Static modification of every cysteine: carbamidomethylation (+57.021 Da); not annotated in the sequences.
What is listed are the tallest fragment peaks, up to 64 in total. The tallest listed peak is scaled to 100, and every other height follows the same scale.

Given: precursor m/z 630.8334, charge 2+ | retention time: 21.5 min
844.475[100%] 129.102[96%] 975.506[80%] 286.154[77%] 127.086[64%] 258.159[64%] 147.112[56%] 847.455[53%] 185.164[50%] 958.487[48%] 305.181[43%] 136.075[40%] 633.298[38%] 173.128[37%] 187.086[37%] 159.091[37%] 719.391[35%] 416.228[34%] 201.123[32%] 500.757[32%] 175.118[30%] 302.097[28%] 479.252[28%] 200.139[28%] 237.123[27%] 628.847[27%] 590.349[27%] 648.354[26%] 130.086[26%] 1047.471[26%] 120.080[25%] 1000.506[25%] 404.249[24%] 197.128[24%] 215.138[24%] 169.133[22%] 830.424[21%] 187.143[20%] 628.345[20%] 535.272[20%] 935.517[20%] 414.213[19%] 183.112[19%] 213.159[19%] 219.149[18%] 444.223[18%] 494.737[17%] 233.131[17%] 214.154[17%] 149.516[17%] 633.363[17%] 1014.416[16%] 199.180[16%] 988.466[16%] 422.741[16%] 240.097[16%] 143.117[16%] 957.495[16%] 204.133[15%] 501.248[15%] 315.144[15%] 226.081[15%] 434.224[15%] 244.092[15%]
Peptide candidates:
1. VWQQESVVSAK (99%)
PTMs: none
Formula: C56H89N15O18
Calculated mass: 1259.6510 Da
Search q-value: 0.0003
Stretches of unproven order: V1-W2, S6-V7, S9-A10
Matched peaks:
mz,ion
129.102,y1-H2O
130.086,y1-NH3
147.112,y1
159.091,immonium W
200.139,y2-H2O
201.123,y2-NH3
258.159,a2
286.154,b2
305.181,y3
404.249,y4
414.213,b3
479.252,y9-H2O^2
590.349,y6
719.391,y7
830.424,y8-NH3
847.455,y8
957.495,y9-H2O
958.487,y9-NH3
975.506,y9

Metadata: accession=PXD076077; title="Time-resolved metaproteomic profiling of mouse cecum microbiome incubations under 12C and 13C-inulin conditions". The enzyme used for digestion was trypsin. Instrument: Orbitrap Fusion (fragmentation by HCD).